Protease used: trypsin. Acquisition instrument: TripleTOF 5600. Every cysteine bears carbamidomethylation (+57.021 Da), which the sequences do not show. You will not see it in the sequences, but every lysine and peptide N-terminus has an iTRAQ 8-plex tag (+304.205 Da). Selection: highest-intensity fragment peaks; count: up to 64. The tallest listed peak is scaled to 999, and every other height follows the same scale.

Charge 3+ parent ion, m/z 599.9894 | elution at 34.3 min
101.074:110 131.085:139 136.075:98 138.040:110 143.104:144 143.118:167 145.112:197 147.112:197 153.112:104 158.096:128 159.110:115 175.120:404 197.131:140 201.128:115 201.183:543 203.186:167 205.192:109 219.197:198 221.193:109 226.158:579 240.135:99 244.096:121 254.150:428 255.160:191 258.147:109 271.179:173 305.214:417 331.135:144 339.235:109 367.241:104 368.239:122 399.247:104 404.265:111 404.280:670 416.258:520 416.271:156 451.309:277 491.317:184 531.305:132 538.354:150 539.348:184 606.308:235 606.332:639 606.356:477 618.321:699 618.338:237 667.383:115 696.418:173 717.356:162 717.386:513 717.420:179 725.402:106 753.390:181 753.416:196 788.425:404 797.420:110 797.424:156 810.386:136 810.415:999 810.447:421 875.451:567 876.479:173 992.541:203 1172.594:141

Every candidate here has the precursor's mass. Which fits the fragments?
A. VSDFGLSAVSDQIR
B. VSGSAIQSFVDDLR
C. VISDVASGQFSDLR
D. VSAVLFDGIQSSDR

Selected: A, VSDFGLSAVSDQIR. Matching b and y ions: 11 for A, 3 for B, 2 for C and 3 for D.

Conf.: firm, 99%
Assignments: 175.120 [y1]; 416.258 [y3]; 618.321 [y5]; 717.386 [y6]; 788.425 [y7]; 875.451 [y8]; 404.280 [b1]; 491.317 [b2]; 606.332 [b3]; 753.416 [b4]; 810.415 [b5]; 271.179 [y2-NH3]; 992.541 [b7-H2O]; 305.214 [intact tag]